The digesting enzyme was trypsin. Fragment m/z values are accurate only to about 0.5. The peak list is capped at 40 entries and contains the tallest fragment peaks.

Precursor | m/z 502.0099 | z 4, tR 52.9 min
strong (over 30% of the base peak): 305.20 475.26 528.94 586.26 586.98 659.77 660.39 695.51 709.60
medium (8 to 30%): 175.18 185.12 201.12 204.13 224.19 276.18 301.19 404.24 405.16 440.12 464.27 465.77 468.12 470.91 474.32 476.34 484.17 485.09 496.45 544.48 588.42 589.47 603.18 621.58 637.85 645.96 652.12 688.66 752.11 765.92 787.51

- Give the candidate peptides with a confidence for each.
  DIRPEC[Carbamidomethyl]REDFVLAVTGK (confident, 99%)

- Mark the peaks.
  a_2+ at 201.12 | y_2+ at 204.13 | y_3+ at 305.20 | y_4+ at 404.24 | b_4-H2O+ or b_7++ at 464.27 | y_5+ at 475.26 | y_5+ iso1 at 476.34 | b_8++ at 528.94 | b_9++ at 586.26 | y_6+ at 588.42 | y_6+ iso1 at 589.47 | b_10++ at 659.77 | b_11++ at 709.60 | b_12++ at 765.92